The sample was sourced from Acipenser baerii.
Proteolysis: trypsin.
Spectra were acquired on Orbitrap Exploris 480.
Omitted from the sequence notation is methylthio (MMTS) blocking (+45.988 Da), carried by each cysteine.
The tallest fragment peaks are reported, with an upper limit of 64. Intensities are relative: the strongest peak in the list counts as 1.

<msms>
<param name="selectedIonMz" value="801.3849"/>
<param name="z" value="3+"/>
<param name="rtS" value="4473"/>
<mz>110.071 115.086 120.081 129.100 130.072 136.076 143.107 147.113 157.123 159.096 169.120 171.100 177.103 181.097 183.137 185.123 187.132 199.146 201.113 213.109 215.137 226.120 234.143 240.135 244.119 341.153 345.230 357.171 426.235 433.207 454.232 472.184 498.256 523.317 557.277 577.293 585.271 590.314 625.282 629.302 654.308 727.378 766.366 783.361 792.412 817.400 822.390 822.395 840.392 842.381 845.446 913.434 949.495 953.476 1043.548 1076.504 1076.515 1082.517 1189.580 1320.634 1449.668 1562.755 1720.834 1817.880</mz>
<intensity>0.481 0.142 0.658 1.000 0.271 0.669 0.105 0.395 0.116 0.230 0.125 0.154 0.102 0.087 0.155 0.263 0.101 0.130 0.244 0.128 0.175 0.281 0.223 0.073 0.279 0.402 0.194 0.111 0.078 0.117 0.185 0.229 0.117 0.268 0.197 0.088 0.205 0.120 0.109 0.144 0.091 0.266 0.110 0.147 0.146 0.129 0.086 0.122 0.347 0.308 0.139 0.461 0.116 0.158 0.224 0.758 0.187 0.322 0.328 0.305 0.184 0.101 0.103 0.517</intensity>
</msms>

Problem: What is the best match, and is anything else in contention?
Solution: MPQDLPSALEMLYADHNEISK
Probability: 0.99
Other candidates: -

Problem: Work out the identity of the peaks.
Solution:
1076.504	y9
136.076	imm. Y
1817.880	y16
110.071	imm. H
913.434	y8
147.113	y1
840.392	b8
1189.580	y10
1082.517	b10
1320.634	y11
226.120	internal-PQ
727.378	y6
472.184	b4
234.143	y2
585.271	b5
557.277	a5
454.232	internal-PQDL
1449.668	y12
953.476	b9
817.400	y14++
590.314	y5
498.256	internal-PSALE
1720.834	y15
1562.755	y13
822.390	b8-H2O

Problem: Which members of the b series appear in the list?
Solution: b4, b5, b8, b9 and b10.